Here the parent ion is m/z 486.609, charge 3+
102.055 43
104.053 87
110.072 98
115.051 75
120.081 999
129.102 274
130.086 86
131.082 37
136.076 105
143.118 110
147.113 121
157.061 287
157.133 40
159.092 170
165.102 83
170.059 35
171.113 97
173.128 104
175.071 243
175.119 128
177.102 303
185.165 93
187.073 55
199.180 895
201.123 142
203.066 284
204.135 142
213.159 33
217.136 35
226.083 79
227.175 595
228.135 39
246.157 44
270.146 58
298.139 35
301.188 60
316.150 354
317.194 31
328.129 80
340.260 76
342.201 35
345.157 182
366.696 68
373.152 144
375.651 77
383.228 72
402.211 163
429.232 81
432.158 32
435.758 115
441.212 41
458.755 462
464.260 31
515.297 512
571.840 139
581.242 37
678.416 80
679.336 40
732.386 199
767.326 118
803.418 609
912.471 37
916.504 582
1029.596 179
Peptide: SDLIILAGRPSMGK (prob. 0.70); SDLLILAGRPSMGK (prob. 0.30)
These differ only by I and L, which have the same mass.
Neutral mass: 1456.805 Da
Fragment assignments, taking the likeliest candidate:
mz,ion
104.053,imm(M)
129.102,y1-H2O
130.086,y1-NH3
147.113,y1
175.071,a2
199.180,int(LI-CO)
203.066,b2
204.135,y2
227.175,int(LI)
298.139,b3-H2O
316.150,b3
340.260,int(LII)
342.201,int(DLI)
366.696,y7 2+
373.152,int(PSMG)
402.211,y8 2+
429.232,b4
458.755,y9 2+
515.297,y10 2+
571.840,y11 2+
732.386,y7
803.418,y8
916.504,y9
1029.596,y10

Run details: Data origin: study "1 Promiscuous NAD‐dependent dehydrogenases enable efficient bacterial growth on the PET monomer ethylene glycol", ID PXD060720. Taxonomy: Paracoccus denitrificans SD1. The study asks which enzymes let Paracoccus denitrificans grow on the PET monomer ethylene glycol. Label-free whole-cell proteomics compared cells grown on ethylene glycol with cells grown on glyoxylate, and also profiled laboratory-evolved strains grown on ethylene glycol. The sample: material: cells. The protease here was trypsin. Fragment spectra were generated by HCD and measured on Orbitrap Exploris 480.